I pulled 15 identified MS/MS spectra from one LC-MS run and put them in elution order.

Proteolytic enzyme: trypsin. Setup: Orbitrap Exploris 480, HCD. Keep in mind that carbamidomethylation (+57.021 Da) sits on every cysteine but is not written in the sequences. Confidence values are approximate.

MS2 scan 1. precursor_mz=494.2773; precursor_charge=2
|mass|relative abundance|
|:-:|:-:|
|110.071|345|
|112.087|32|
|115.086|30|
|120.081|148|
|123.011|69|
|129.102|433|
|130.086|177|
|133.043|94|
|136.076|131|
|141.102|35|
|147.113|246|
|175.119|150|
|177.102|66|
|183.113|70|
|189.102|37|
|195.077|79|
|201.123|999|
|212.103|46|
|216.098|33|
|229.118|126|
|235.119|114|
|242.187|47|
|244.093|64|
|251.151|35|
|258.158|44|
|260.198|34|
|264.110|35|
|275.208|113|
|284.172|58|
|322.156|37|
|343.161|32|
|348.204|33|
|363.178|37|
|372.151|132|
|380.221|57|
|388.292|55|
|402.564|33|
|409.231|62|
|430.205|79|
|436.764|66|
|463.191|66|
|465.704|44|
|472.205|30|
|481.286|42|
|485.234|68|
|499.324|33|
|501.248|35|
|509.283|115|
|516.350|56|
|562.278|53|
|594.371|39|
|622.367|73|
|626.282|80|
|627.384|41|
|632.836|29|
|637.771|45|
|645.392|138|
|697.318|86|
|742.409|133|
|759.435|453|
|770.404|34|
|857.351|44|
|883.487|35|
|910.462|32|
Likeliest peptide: DLNEQLKK (0.99)
Precursor error: +0.4 ppm
Annotated peaks: 201.123: a2+ | 759.435: y6+ | 129.102: y1-H2O+ | 147.113: y1+ | 130.086: y1-NH3+ | 645.392: y5+ | 742.409: y6-NH3+ | 372.151: internal NEQ | 229.118: b2+ | 275.208: y2+ | 485.234: internal LNEQ | 436.764: y7++ | 244.093: internal NE | 380.221: y6++ | 516.350: y4+ | 388.292: y3+ | 242.187: internal LK | 627.384: y5-H2O+ | 499.324: y4-NH3+ | 216.098: internal NE-CO | 343.161: b3+ | 472.205: b4+

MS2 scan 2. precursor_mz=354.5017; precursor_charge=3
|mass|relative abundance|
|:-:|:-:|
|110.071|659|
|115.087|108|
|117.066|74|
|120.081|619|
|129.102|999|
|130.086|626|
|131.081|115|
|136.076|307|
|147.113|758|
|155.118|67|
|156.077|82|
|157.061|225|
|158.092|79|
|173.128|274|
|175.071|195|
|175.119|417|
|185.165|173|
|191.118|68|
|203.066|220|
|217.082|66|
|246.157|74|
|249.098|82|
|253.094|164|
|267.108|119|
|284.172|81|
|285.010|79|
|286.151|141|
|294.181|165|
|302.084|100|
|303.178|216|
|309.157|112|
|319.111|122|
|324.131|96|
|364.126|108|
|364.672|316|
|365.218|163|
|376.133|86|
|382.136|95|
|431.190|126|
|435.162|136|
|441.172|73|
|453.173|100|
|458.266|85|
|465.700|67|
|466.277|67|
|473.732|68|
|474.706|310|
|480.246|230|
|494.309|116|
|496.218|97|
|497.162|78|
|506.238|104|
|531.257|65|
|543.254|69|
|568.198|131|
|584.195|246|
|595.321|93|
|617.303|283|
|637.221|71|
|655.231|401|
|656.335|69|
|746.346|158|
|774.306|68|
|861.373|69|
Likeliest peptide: LSDEHDAFK (0.99)
Precursor error: +0.7 ppm
Annotated peaks: 129.102: y1-H2O+ | 147.113: y1+ | 110.071: imm H | 130.086: y1-NH3+ | 120.081: imm F | 364.672: y6-H2O++ | 474.706: y8++ | 617.303: y5+ | 173.128: a2+ | 480.246: y4+ | 203.066: internal SD | 175.071: internal SD-CO | 294.181: y2+ | 253.094: internal HD | 365.218: y3+ | 746.346: y6+ | 431.190: y7++ | 267.108: internal EH | 309.157: y5++ | 364.126: internal DEH-H2O | 453.173: internal EHDA | 324.131: internal HDA | 382.136: internal DEH | 249.098: internal EH-H2O | 497.162: internal DEHD | 861.373: y7+ | 465.700: y8-H2O++

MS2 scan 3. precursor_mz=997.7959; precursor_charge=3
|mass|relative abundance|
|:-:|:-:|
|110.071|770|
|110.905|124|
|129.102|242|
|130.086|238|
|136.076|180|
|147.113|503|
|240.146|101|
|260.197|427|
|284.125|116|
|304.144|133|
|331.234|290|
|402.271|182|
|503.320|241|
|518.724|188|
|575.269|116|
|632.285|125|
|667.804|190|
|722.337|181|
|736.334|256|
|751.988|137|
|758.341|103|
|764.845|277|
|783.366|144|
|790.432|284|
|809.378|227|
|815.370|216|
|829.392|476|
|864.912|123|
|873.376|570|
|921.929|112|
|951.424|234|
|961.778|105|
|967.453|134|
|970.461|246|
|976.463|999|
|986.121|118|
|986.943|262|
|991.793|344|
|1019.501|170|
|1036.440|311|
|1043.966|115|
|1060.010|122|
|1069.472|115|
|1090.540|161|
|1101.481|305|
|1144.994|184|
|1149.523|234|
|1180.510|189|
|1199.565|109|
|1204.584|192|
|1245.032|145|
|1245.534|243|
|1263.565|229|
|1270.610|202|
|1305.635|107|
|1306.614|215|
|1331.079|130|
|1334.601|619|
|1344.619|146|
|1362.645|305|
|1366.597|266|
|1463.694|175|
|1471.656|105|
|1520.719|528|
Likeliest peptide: M(+15.99)RPEEVDYINAHGTGTNANDSAETAAIK (0.99)
Precursor error: -0.6 ppm
Annotated peaks: 976.463: parent-CH4SO+++ | 110.071: imm H | 1334.601: b11+ | 873.376: b7+ | 1520.719: y16+ | 147.113: y1+ | 829.392: y17++ | 260.197: y2+ | 991.793: parent-H2O+++ | 1036.440: b8+ | 1362.645: y14+ | 1101.481: b20++ | 331.234: y3+ | 790.432: y8+ | 764.845: b13++ | 1366.597: b26++ | 986.943: b18++ | 736.334: b12++ | 1245.534: b23++ iso1 | 129.102: y1-H2O+ | 503.320: y5+ | 130.086: y1-NH3+ | 1149.523: b9+ | 951.424: b17++ | 1263.565: b10+ | 809.378: b7-CH4SO+ | 815.370: b14++ | 1306.614: a11+ | 1270.610: b11-CH4SO+ | 1204.584: y12+ | 667.804: b11++ | 1180.510: b22++ | 518.724: b8++ | 1144.994: b21++ | 402.271: y4+ | 136.076: imm Y | 1463.694: y15+ | 1019.501: y10+ | 1090.540: y11+ | 1344.619: y26++ | 1245.032: b23++ | 304.144: b2+ | 1331.079: b25++ | 632.285: b10++ | 864.912: y18++ | 1060.010: y21++ | 575.269: b9++ | 1043.966: b19++ | 921.929: y19++ | 1199.565: b10-CH4SO+ | 1305.635: y13+ | 1471.656: b12+ | 240.146: b2-CH4SO+

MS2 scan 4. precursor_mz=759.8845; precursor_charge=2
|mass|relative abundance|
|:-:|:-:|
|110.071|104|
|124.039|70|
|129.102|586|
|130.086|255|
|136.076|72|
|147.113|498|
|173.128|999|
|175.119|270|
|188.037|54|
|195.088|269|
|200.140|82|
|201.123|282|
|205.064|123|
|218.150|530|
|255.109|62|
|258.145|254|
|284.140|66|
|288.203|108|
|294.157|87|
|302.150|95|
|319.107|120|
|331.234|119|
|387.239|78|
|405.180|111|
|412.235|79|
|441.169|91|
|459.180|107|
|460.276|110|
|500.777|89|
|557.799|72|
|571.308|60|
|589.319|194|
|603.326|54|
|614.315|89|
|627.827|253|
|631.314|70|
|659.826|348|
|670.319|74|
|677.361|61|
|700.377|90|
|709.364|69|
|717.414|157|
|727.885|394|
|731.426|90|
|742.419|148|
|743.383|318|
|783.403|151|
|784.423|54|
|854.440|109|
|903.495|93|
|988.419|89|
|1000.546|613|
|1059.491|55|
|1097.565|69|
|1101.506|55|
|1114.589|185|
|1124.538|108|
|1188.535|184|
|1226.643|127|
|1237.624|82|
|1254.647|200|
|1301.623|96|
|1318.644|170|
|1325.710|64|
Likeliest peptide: TVGM(+15.99)NPWKEEIAK (0.99)
Precursor error: -0.2 ppm
Annotated peaks: 173.128: a2+ | 1000.546: y8+ | 129.102: y1-H2O+ | 218.150: y2+ | 147.113: y1+ | 727.885: parent-CH4SO++ | 659.826: y11++ | 201.123: b2+ | 130.086: y1-NH3+ | 258.145: b3+ | 627.827: y11-CH4SO++ | 1254.647: y11-CH4SO+ | 589.319: y5+ | 1114.589: y9+ | 1188.535: b10+ | 1318.644: y11+ | 717.414: y6+ | 783.403: internal PWKEEI | 205.064: internal GM(+15.99) | 319.107: internal GM(+15.99)N | 331.234: y3+ | 405.180: b4+ | 460.276: y4+ | 1124.538: b10-CH4SO+ | 1301.623: b11+ | 903.495: y7+ | 500.777: y8++ | 200.140: y2-H2O+ | 1237.624: b11-CH4SO+ | 412.235: internal PWK | 670.319: internal PWKEE | 557.799: y9++ | 631.314: y10++ | 1097.565: y9-NH3+ | 709.364: y12++ | 284.140: internal PW | 677.361: y12-CH4SO++ | 571.308: y5-H2O+ | 1059.491: b9+

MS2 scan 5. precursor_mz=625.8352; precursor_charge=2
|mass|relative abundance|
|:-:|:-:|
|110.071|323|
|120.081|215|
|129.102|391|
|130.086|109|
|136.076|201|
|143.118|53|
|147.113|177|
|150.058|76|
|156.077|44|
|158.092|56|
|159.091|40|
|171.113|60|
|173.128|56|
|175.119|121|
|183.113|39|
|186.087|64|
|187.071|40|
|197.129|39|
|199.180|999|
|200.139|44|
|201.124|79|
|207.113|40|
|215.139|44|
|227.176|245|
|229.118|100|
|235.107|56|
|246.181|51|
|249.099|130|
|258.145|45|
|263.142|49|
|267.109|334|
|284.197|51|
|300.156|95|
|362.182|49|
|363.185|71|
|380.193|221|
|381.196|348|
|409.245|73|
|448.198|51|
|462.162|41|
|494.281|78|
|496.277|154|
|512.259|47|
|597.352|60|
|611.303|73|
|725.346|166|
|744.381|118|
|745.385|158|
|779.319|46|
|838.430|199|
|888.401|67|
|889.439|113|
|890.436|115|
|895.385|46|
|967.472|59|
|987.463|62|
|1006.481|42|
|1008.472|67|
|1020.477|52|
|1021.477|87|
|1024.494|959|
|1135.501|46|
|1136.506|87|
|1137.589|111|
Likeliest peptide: IIGEINDSYVK (0.99)
Precursor error: +0.3 ppm
Annotated peaks: 199.180: a2+ | 1024.494: y9+ | 129.102: y1-H2O+ | 227.176: b2+ | 136.076: imm Y | 838.430: y7+ | 147.113: y1+ | 725.346: y6+ | 496.277: y4+ | 130.086: y1-NH3+ | 300.156: internal IGE | 409.245: y3+ | 611.303: y5+ | 171.113: internal IG | 967.472: y8+ | 143.118: internal IG-CO | 284.197: b3+ | 246.181: y2+ | 1006.481: y9-H2O+ | 187.071: internal GE

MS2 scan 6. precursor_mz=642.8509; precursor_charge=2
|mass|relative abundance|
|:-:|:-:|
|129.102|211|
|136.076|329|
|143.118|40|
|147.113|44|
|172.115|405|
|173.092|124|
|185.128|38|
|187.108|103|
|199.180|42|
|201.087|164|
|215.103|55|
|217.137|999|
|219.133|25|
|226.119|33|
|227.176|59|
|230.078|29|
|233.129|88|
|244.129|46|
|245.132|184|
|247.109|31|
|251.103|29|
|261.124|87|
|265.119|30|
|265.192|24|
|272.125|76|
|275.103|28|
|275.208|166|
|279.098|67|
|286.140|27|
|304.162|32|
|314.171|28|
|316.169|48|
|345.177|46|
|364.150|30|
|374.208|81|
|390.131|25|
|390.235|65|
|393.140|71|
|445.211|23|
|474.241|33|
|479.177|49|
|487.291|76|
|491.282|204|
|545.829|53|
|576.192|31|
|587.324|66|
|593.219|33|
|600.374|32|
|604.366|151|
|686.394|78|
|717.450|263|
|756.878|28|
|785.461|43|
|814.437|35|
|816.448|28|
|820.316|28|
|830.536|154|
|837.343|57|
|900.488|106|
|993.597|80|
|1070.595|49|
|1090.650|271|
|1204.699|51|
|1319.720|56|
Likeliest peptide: DVGLDVVLQNGR (0.90)
Precursor error: +3.0 ppm
Annotated peaks: 900.488: y8+ | 187.108: a2+ | 686.394: y6+ | 272.125: b3+ | 587.324: y5+ | 215.103: b2+ | 1070.595: y10+ | 244.129: a3+ | 785.461: y7+ | 474.241: y4+
Probably mixed in: MIAEYDNPYILITDKK, 3+, precursor 643.00. Ions: 147.113: y1+ | 245.132: b2+ | 275.208: y2+ | 316.169: b3+ | 390.235: y3+ | 445.211: b4+ | 491.282: y4+ | 604.366: y5+ | 717.450: y6+ | 830.536: y7+ | 837.343: b7+ | 993.597: y8+ | 1090.650: y9+ | 1204.699: y10+ | 1319.720: y11+

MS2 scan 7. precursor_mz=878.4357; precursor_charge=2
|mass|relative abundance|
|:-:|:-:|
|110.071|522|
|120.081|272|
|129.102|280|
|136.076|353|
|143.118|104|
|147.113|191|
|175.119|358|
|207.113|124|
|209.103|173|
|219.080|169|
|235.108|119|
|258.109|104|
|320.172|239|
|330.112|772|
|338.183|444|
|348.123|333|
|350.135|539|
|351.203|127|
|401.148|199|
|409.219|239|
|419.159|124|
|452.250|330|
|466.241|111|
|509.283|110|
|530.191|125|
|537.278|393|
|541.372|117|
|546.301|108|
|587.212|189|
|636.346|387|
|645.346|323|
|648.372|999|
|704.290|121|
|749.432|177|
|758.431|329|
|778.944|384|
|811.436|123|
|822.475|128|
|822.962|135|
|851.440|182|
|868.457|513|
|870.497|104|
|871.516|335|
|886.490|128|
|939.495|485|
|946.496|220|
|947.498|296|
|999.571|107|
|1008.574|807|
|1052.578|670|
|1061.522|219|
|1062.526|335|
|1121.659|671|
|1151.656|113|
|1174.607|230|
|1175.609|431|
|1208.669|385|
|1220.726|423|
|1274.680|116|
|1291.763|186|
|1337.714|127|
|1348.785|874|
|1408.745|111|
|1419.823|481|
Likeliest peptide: EAM(+15.99)AEGVLAGYPVTGFK (0.99)
Precursor error: +1.1 ppm
Annotated peaks: 648.372: y6+ | 330.112: b3-H2O+ | 1052.578: y10+ | 868.457: y8+ | 939.495: y9+ | 1208.669: y12+ | 136.076: imm Y | 348.123: b3+ | 452.250: y4+ | 129.102: y1-H2O+ | 120.081: imm F | 401.148: b4-H2O+ | 147.113: y1+ | 587.212: b6-H2O+ | 1337.714: y13+ | 351.203: y3+ | 530.191: b5-H2O+ | 419.159: b4+ | 811.436: y7+ | 704.290: b7+ | 1151.656: y11+ | 1408.745: y14+ | 258.109: internal AEG

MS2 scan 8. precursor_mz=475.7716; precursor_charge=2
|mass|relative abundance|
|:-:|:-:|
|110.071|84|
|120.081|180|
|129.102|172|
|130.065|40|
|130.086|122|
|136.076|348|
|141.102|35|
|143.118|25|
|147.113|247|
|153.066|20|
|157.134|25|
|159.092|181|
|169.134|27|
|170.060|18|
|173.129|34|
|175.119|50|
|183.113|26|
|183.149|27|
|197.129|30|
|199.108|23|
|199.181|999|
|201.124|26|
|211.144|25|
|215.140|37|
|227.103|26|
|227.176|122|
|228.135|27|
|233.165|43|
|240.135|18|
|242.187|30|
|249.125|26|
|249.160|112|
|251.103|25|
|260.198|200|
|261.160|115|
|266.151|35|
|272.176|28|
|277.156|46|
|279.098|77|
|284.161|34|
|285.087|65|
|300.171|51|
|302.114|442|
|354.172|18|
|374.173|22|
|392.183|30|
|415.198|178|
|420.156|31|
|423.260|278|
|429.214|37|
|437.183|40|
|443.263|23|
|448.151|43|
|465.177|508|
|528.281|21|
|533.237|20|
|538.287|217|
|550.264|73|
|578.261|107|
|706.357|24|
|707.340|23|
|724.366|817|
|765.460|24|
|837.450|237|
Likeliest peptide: IIWDYIK (0.99)
Precursor error: +1.4 ppm
Annotated peaks: 199.181: a2+ | 724.366: y5+ | 465.177: internal WDY | 302.114: internal WD | 136.076: imm Y | 423.260: y3+ | 147.113: y1+ | 837.450: y6+ | 538.287: y4+ | 260.198: y2+ | 159.092: imm W | 415.198: internal IWD | 129.102: y1-H2O+ | 130.086: y1-NH3+ | 227.176: b2+ | 249.160: internal YI-CO | 578.261: internal IWDY | 279.098: internal DY | 300.171: internal IW | 277.156: internal YI | 242.187: y2-H2O+ | 392.183: internal DYI | 272.176: internal IW-CO | 251.103: internal DY-CO | 706.357: y5-H2O+ | 707.340: y5-NH3+ | 528.281: b4+ | 354.172: y5-NH3++

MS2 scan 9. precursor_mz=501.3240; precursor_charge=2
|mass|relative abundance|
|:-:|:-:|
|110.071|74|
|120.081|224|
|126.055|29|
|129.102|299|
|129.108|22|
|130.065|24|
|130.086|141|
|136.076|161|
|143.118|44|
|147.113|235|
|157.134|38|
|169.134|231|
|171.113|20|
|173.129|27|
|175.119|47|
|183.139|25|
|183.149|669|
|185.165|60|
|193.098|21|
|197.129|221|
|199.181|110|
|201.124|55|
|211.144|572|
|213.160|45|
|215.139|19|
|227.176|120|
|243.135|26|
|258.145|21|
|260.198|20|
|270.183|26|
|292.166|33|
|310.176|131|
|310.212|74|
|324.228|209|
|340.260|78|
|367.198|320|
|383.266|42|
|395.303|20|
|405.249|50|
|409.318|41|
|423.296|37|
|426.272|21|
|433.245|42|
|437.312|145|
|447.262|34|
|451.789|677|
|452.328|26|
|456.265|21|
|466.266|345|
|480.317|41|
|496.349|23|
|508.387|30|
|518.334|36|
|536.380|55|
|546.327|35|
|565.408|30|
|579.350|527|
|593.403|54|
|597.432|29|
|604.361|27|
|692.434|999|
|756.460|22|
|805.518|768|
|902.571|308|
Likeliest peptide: VPLILVGYK (0.99)
Precursor error: +1.3 ppm
Annotated peaks: 692.434: y6+ | 805.518: y7+ | 451.789: y8++ | 183.149: internal PL-CO | 211.144: internal PL | 579.350: y5+ | 466.266: y4+ | 367.198: y3+ | 902.571: y8+ | 129.102: y1-H2O+ | 147.113: y1+ | 169.134: a2+ | 197.129: b2+ | 324.228: internal PLI | 136.076: imm Y | 437.312: internal PLIL | 130.086: y1-NH3+ | 310.176: y2+ | 227.176: internal LI | 199.181: internal LI-CO | 340.260: internal LIL | 310.212: b3+ | 185.165: internal LV-CO | 536.380: b5+ | 593.403: internal PLILVG | 213.160: internal LV | 383.266: internal ILVG | 433.245: internal LVGY | 423.296: b4+ | 292.166: y2-H2O+ | 508.387: a5+ | 270.183: internal LVG | 395.303: a4+

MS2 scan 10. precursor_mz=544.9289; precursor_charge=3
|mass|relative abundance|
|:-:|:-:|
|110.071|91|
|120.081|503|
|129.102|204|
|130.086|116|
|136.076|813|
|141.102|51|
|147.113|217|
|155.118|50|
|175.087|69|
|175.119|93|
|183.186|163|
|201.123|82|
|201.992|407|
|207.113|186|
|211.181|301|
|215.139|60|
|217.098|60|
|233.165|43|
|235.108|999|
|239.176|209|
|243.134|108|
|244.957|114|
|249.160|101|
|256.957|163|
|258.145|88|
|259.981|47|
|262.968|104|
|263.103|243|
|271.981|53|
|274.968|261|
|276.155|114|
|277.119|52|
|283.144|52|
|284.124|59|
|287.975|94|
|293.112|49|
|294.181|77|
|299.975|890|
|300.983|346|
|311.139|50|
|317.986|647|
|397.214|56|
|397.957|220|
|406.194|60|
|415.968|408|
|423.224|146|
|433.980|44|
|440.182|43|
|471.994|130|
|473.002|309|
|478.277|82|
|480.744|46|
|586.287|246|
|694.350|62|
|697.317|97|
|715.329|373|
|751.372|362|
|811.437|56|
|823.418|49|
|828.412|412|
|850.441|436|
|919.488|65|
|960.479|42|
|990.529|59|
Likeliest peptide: YAGFSFHDSLDVFK (0.90)
Precursor error: +1.8 ppm
Annotated peaks: 235.108: b2+ | 136.076: imm Y | 120.081: imm F | 147.113: y1+ | 129.102: y1-H2O+ | 207.113: a2+ | 130.086: y1-NH3+ | 110.071: imm H | 294.181: y2+ | 217.098: b2-H2O+ | 823.418: y7+ | 480.744: y8++ | 960.479: y8+

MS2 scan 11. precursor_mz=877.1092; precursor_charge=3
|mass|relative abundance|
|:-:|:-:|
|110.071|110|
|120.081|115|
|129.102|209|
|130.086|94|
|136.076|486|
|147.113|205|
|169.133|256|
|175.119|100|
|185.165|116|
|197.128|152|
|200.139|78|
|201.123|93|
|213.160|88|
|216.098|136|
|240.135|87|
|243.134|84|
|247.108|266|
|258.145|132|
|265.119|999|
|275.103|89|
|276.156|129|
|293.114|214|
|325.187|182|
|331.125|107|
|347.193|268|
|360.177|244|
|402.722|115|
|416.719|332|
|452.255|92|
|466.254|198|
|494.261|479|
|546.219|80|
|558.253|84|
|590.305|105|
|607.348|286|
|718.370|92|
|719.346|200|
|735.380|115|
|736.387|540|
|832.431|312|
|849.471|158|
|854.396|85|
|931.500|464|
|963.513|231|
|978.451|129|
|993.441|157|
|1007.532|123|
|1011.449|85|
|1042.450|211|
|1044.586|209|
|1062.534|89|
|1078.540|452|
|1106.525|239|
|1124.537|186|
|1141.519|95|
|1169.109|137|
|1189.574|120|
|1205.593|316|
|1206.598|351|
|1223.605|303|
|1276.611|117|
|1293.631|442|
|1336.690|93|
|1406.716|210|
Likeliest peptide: EYPVQAGHELVISQDNIEIFAEK (0.99)
Precursor error: -0.5 ppm
Annotated peaks: 265.119: a2+ | 736.387: y6+ | 136.076: imm Y | 494.261: y4+ | 1078.540: y9+ | 1293.631: y11+ | 1206.598: y10+ | 1205.593: b11-H2O+ | 1223.605: b11+ | 607.348: y5+ | 347.193: y3+ | 169.133: internal PV-CO | 1106.525: b10-H2O+ | 963.513: y8+ | 293.114: b2+ | 1406.716: y12+ | 129.102: y1-H2O+ | 147.113: y1+ | 1124.537: b10+ | 325.187: internal PVQ | 849.471: y7+ | 993.441: b9-H2O+ | 197.128: internal PV | 1169.109: y21++ | 216.098: internal SQ | 258.145: y2-H2O+ | 276.156: y2+ | 1189.574: y10-NH3+ | 1276.611: y11-NH3+ | 185.165: internal LV-CO | 120.081: imm F | 110.071: imm H | 331.125: internal SQD | 590.305: internal PVQAGH | 130.086: y1-NH3+ | 201.123: internal IS | 1336.690: b12+ | 718.370: y6-H2O+ | 1062.534: y19-NH3++ | 275.103: b2-H2O+ | 213.160: internal LV | 1011.449: b9+ | 243.134: internal EL

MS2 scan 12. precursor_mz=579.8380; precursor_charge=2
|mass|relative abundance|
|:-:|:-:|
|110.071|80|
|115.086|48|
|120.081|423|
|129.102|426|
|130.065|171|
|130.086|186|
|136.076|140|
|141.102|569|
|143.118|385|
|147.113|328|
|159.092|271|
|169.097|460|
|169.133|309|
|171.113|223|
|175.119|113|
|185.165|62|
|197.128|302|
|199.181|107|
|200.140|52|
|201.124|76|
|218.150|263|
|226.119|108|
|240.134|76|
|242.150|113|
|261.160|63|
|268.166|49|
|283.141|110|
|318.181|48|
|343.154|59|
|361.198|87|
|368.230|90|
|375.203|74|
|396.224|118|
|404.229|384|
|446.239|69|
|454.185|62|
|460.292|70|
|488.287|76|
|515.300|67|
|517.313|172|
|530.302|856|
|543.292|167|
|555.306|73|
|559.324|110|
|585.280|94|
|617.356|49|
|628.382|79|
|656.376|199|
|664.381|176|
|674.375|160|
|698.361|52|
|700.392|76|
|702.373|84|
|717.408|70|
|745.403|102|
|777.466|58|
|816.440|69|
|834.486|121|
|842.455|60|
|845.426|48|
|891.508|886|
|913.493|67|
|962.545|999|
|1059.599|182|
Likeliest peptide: VPAGGLFLWAK (0.99)
Precursor error: +1.5 ppm
Annotated peaks: 962.545: y9+ | 891.508: y8+ | 530.302: y10++ | 141.102: internal PA-CO | 169.097: internal PA | 129.102: y1-H2O+ | 120.081: imm F | 143.118: internal GL-CO | 404.229: y3+ | 147.113: y1+ | 169.133: a2+ | 197.128: b2+ | 159.092: imm W | 218.150: y2+ | 171.113: internal GL | 130.086: y1-NH3+ | 1059.599: y10+ | 664.381: y5+ | 517.313: y4+ | 543.292: internal PAGGLF | 834.486: y7+ | 396.224: internal PAGGL | 283.141: internal PAGG | 226.119: internal PAG | 201.124: y2-NH3+ | 375.203: internal GGLF | 261.160: internal LF | 777.466: y6+ | 200.140: y2-H2O+ | 268.166: b3+ | 318.181: internal GLF

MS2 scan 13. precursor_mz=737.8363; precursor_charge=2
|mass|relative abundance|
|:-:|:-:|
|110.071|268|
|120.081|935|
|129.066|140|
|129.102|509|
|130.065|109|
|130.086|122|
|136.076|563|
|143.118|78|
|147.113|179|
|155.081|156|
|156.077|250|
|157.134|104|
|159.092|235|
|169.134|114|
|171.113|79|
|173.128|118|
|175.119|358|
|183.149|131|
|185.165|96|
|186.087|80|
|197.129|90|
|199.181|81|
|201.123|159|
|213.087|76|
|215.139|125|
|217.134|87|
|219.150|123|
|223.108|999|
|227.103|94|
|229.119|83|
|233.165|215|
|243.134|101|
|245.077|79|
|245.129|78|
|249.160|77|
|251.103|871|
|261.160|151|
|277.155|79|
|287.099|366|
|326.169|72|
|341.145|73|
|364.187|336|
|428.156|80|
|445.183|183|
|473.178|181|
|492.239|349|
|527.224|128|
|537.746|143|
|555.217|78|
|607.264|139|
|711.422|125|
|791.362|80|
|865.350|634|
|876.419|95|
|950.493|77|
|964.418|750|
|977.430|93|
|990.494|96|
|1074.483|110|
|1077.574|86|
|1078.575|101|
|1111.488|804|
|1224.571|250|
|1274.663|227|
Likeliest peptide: SYLFVEEDWMR (0.99)
Precursor error: -1.2 ppm
Annotated peaks: 223.108: a2+ | 120.081: imm F | 251.103: b2+ | 1111.488: y8+ | 964.418: y7+ | 865.350: y6+ | 136.076: imm Y | 175.119: y1+ | 492.239: y3+ | 364.187: b3+ | 1224.571: y9+ | 159.092: imm W | 233.165: internal LF-CO | 201.123: internal VE-CO | 261.160: internal LF | 607.264: y4+ | 229.119: internal VE | 245.077: internal ED | 277.155: internal YL | 249.160: internal YL-CO

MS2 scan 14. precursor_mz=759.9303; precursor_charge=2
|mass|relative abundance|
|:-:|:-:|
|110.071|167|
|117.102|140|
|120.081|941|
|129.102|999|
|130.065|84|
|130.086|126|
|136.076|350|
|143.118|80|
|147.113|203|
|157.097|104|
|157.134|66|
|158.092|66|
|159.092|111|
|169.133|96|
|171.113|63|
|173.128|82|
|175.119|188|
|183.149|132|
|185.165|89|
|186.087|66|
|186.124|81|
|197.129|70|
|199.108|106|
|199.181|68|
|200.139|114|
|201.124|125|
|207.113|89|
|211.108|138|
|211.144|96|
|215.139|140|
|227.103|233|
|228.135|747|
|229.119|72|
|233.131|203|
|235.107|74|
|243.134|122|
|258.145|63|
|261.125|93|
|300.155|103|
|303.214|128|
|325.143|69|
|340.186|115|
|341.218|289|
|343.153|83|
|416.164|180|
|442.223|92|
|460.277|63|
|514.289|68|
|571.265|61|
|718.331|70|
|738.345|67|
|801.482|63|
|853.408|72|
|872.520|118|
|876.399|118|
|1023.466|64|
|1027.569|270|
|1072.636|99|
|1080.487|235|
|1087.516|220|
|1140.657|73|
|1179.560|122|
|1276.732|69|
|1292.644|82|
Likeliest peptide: IEGFSIIDIIDKR (0.99)
Precursor error: +0.5 ppm
Annotated peaks: 120.081: imm F | 175.119: y1+ | 215.139: a2+ | 303.214: y2+ | 243.134: b2+ | 872.520: y7+ | 300.155: b3+ | 1072.636: y9+ | 1276.732: y11+ | 158.092: y1-NH3+

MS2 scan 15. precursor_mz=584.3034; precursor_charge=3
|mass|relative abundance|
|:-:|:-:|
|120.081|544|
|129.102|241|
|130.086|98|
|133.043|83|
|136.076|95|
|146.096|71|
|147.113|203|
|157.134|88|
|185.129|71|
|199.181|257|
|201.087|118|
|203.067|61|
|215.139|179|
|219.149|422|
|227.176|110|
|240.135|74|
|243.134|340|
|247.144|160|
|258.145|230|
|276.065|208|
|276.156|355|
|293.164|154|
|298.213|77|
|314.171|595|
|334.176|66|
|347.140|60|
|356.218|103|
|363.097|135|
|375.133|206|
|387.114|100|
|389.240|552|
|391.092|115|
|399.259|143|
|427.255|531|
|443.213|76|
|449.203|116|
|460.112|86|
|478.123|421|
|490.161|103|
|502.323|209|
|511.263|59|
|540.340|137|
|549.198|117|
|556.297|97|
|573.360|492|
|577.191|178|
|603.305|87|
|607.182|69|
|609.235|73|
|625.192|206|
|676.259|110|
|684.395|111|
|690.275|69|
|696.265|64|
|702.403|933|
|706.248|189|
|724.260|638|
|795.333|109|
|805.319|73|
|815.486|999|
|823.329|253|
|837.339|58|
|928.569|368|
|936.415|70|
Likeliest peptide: VFSDCDVIIEAIIEK (0.99)
Precursor error: +1.4 ppm
Annotated peaks: 815.486: y7+ | 702.403: y6+ | 724.260: b6+ | 314.171: internal IEA | 389.240: y3+ | 120.081: imm F | 427.255: internal IIEA | 573.360: y5+ | 219.149: a2+ | 478.123: internal SDCD | 928.569: y8+ | 276.156: y2+ | 243.134: internal IE | 199.181: internal II-CO | 823.329: b7+ | 129.102: y1-H2O+ | 258.145: y2-H2O+ | 502.323: y4+ | 276.065: internal DC | 375.133: internal CDV | 147.113: y1+ | 706.248: b6-H2O+ | 215.139: internal IE-CO | 247.144: b2+ | 363.097: internal SDC | 201.087: internal EA | 449.203: b4+ | 391.092: internal DCD | 684.395: y6-H2O+ | 227.176: internal II | 795.333: a7+ | 490.161: internal DCDV | 356.218: internal IIE | 130.086: y1-NH3+ | 157.134: internal AI-CO | 133.043: imm C(cam) | 298.213: internal AII | 609.235: b5+ | 805.319: b7-H2O+ | 185.129: internal AI | 936.415: b8+ | 334.176: b3+ | 696.265: a6+ | 203.067: internal SD